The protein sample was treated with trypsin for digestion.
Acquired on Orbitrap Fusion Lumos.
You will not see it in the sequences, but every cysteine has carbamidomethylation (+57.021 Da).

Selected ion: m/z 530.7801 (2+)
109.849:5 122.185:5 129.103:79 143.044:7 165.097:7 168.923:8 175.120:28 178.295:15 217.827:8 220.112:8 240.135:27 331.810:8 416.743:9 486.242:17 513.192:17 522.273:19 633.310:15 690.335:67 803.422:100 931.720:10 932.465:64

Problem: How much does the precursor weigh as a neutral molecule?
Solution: 1059.546 Da, which is the difference m/z − 1.00728 multiplied by 2.

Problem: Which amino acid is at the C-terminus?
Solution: Arginine [R].

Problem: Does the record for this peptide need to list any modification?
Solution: The answer is no.

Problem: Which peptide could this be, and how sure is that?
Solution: KELGFSSHR [99%]

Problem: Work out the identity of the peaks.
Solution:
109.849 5 unknown
122.185 5 unknown
129.103 79 unknown
143.044 7 unknown
165.097 7 unknown
168.923 8 unknown
175.120 28 y1
178.295 15 unknown
217.827 8 unknown
220.112 8 unknown
240.135 27 b2-H2O
331.810 8 unknown
416.743 9 unknown
486.242 17 y4
513.192 17 unknown
522.273 19 parent-NH3(2+)
633.310 15 y5
690.335 67 y6
803.422 100 y7
931.720 10 unknown
932.465 64 y8